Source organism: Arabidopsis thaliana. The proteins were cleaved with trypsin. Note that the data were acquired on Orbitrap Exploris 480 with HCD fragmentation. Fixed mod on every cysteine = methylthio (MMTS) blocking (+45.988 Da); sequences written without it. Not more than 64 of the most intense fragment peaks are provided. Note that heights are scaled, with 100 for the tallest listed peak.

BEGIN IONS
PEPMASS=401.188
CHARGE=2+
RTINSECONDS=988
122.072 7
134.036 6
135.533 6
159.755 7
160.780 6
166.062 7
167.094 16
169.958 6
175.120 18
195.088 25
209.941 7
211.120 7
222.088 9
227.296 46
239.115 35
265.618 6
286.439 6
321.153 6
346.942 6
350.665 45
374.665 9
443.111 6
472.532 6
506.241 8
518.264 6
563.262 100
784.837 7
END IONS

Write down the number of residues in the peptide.
7 residues.

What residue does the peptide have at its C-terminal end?
Arginine, i.e. R.

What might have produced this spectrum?
THGMAER
Estimated probability: 99%
Other candidates: none close

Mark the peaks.
167.094 [internal-HG-CO], 175.120 [y1], 195.088 [internal-HG], 211.120 [a2], 239.115 [b2], 350.665 [y6²⁺], 506.241 [y4], 563.262 [y5]

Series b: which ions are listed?
b2.

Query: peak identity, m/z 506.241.
The ion y4 accounts for m/z 506.241: the last 4 residues (MAER), charge 1+.

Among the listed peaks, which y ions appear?
y1, y4, y5 and y6.

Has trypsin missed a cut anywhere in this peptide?
It has none.